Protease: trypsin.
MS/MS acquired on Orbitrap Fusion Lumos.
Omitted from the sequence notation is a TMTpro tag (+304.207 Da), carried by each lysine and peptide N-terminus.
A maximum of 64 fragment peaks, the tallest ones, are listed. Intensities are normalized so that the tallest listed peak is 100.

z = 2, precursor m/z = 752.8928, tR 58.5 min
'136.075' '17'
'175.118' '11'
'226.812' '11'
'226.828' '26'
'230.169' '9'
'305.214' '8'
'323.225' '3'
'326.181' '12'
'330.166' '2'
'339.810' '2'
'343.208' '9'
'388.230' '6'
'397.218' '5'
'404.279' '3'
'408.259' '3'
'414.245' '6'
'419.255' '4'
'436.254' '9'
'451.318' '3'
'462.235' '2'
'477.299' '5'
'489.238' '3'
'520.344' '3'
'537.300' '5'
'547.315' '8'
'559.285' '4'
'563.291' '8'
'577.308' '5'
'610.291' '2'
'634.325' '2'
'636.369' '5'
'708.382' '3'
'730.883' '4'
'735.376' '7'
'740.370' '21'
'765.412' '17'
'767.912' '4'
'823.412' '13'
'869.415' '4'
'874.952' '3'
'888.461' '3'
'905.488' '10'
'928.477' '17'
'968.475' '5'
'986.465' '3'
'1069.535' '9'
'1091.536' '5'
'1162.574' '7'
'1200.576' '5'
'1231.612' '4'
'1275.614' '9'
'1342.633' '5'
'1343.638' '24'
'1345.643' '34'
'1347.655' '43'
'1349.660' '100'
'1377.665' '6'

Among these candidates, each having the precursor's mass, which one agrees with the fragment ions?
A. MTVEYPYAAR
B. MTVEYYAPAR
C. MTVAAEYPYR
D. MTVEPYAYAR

B (MTVEYYAPAR).

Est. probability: 99%
Peak identities: y6 (740.370) | b4 (765.412) | imm. Y (136.075) | b5 (928.477) | y3-NH3 (326.181) | y1 (175.118) | y9 (1069.535) | y3 (343.208) | b1 (436.254) | tag ion (305.214) | b7 (1162.574) | y4 (414.245) | b2 (537.300) | y4-NH3 (397.218) | b6 (1091.536) | y8 (968.475) | b3 (636.369) | y5 (577.308) | y7 (869.415) | a1 (408.259) | TVE internal (330.166)